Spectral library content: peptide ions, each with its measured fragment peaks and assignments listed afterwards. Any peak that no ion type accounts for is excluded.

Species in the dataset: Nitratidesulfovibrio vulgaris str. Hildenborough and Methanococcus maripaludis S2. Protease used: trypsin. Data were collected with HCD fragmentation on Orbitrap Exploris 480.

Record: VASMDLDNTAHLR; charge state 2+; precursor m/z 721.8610
143.12 ... 36 [a2]
171.11 ... 48 [b2]
175.12 ... 34 [y1]
191.09 ... 16 [int. SM-CO]
219.08 ... 12 [int. SM]
240.14 ... 17 [b3-H2O]
258.15 ... 40 [b3]
288.20 ... 18 [y2]
334.11 ... 33 [int. SMD]
405.14 ... 13 [int. ASMD]
425.26 ... 26 [y3]
496.30 ... 24 [y4]
527.77 ... 16 [y9^2]
593.29 ... 16 [y10^2]
597.35 ... 20 [y5]
627.80 ... 13 [y11-H2O^2]
636.81 ... 44 [y11^2]
672.32 ... 31 [y12^2]
711.39 ... 51 [y6]
712.86 ... 20 [p-H2O^2]
826.42 ... 88 [y7]
939.50 ... 56 [y8]
1054.53 ... 100 [y9]
1185.57 ... 32 [y10]
1272.61 ... 61 [y11]
1343.64 ... 12 [y12]
P(correct): 99%